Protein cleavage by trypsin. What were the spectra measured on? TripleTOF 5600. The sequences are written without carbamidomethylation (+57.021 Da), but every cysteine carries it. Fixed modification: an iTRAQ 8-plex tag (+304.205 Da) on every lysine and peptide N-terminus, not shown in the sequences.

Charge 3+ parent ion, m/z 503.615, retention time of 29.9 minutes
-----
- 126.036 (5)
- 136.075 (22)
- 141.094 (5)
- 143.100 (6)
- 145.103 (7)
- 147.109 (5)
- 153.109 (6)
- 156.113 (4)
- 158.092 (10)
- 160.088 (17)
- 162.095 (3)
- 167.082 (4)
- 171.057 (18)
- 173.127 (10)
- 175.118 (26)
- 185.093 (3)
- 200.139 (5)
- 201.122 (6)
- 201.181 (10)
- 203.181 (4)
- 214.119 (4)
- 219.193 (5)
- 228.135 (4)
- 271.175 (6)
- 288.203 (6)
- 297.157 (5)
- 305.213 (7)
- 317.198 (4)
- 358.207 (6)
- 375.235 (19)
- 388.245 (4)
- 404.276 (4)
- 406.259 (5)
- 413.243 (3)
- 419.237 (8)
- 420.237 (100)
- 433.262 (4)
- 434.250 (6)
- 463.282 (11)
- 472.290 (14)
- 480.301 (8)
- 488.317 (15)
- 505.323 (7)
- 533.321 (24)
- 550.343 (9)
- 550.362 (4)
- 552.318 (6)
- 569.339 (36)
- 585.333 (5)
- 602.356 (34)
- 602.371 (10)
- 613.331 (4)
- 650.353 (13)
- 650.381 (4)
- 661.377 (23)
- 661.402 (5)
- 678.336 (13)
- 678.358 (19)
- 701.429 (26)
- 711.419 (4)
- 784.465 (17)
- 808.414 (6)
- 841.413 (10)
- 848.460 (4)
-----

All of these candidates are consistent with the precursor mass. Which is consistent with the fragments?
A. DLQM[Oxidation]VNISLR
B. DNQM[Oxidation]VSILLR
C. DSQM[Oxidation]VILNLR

Answer: A, DLQM[Oxidation]VNISLR.

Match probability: 99%
Annotation: b1 at 420.237; y5 at 602.356; y6 at 701.429; y1 at 175.118; b2 at 533.321; b3 at 661.377; y3 at 375.235; y7-CH4SO at 784.465; y4 at 488.317; y1-NH3 at 158.092; int(IS-CO) at 173.127; a2 at 505.323; cleaved tag at 305.213; int(IS) at 201.122; y2-NH3 at 271.175; y3-NH3 at 358.207; y2 at 288.203; b4 at 808.414; int(NI-CO) at 200.139; y5-NH3 at 585.333; int(NI) at 228.135; int(VN) at 214.119; y7 at 848.460